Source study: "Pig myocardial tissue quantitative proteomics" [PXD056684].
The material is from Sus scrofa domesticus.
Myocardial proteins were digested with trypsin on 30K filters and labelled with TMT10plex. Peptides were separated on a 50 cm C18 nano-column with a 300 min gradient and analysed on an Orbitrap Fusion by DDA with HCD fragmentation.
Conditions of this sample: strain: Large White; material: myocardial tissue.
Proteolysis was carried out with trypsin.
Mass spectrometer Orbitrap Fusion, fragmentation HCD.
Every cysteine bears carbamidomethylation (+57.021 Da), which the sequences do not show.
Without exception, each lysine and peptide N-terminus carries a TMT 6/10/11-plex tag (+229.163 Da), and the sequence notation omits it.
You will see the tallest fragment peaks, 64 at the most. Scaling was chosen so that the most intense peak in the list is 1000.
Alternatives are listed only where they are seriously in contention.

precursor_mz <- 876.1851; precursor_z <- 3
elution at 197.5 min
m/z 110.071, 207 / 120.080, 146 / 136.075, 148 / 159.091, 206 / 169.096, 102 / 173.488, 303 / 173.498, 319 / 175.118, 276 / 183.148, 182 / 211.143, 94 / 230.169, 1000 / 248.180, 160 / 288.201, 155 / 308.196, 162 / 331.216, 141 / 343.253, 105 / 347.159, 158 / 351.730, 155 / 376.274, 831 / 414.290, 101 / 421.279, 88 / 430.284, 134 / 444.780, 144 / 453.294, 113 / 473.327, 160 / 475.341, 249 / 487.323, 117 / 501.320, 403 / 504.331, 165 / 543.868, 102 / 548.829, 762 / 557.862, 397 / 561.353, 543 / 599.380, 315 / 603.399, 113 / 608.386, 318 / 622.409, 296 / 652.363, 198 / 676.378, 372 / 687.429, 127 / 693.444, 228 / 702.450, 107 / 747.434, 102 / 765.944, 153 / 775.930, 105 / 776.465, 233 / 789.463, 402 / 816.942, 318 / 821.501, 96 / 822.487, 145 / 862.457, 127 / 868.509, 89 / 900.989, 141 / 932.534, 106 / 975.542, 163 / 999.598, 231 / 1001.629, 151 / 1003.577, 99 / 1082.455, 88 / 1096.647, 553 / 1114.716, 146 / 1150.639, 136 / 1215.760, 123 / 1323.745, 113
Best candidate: KDSVLLTWEPPIIDGGAK
Estimated confidence: very high, 99%
Modifications: only the fixed ones; Chemical formula: C113[13C]12H203N24[15N]3O33; Share of listed intensity explained: 57%; Backbone bonds with an ion: 12 of 17; Neutral mass: 2625.533 Da
Marked peaks:
- 376.274: y1
- 504.331: y3
- 561.353: y4
- 676.378: y5
- 789.463: y6
- 999.598: y8
- 1096.647: y9
- 548.829: y9++
- 702.450: b2
- 351.730: b2++
- 444.780: b4++
- 1001.629: b5
- 501.320: b5++
- 1114.716: b6
- 557.862: b6++
- 1215.760: b7
- 608.386: b7++
- 765.944: b9++
- 430.284: y2-NH3
- 599.380: b7-H2O++
- 183.148: PI-CO internal
- 211.143: PI internal
- 308.196: PPI internal
- 421.279: PPII internal
- 159.091: W immonium
- 230.169: tag ion
Probable second peptide in the scan: TVLGNFAAFVQK (2+), giving y3 603.399, y5 821.501, b7 932.534, b8 1003.577, b9 1150.639